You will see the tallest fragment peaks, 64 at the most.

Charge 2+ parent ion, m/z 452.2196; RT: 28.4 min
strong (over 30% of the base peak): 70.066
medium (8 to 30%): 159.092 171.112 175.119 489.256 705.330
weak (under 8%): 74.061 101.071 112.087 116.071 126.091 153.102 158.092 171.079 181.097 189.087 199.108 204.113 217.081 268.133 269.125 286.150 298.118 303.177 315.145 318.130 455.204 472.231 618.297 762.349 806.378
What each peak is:
175.119	y1 +R
303.177	y2 +Q
489.256	y3 +W
618.297	y4 +E
705.330	y5 +S
806.378	y6 +T
199.108	b2 +PT
158.092	y1-NH3
286.150	y2-NH3
472.231	y3-NH3
181.097	b2-H2O
171.112	a2
189.087	int. TS
217.081	int. SE
315.145	int. WQ
318.130	int. TSE
70.066	P immonium
74.061	T immonium
101.071	Q immonium
112.087	R-NH3 immonium
159.092	W immonium
Best hit: PTSEWQR, probability 99%
Chemical formula: C39H58N12O13; Calculated monoisotopic mass: 902.4246 Da; Error: +0.0 ppm; Backbone bonds with an ion: 6 of 6; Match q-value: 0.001; Cleavage: one end was not made by the enzyme

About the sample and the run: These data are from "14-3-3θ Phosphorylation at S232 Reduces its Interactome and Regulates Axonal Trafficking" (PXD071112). Sample source (organism): Mus musculus. Conditions of this sample: material: cerebral cortex; genotype: Cre control; sex: male; time: 3 months of age; extract: anti-14-3-3θ immunoprecipitation. Protease used: trypsin. MS/MS on LTQ Orbitrap Velos, fragmentation by HCD.